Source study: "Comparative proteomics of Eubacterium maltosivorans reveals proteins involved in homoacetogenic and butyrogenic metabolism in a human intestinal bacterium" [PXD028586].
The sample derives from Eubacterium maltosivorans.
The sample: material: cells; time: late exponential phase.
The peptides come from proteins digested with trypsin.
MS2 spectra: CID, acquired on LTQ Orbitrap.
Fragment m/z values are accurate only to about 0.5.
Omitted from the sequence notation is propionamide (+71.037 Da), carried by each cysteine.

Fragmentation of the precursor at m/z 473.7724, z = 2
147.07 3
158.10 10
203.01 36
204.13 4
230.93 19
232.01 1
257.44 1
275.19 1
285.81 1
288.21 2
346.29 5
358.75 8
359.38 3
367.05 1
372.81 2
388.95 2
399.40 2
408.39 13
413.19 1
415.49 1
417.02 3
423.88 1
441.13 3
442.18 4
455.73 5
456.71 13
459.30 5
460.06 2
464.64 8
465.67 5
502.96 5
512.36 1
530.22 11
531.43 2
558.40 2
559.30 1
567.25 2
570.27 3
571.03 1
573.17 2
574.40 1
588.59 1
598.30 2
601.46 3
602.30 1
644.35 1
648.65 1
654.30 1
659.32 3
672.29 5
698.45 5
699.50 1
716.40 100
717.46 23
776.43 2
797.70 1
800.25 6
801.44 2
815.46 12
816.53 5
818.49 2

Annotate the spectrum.
147.07 is y_1 | 203.01 is a_2 | 230.93 is b_2 | 346.29 is y_3 | 358.75 is y_7^2 | 408.39 is y_8^2 | 417.02 is b_4 | 442.18 is y_4-NH3 | 459.30 is y_4 | 530.22 is y_5 | 601.46 is b_6 | 602.30 is b_6 13C | 659.32 is y_6 | 672.29 is b_7 | 698.45 is y_7-H2O | 699.50 is y_7-H2O 13C | 716.40 is y_7 | 717.46 is y_7 13C | 800.25 is b_8 | 801.44 is b_8 13C | 815.46 is y_8 | 816.53 is y_8 13C

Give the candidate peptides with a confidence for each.
MVGEAIAKK
Match probability: 0.99

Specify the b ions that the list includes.
b2, b4, b6, b7 and b8.

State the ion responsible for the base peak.
The annotation at m/z 716.40 is y_7, which stands for the last 7 residues (GEAIAKK), charge 1+.

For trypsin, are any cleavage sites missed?
The peptide has 1, after K8.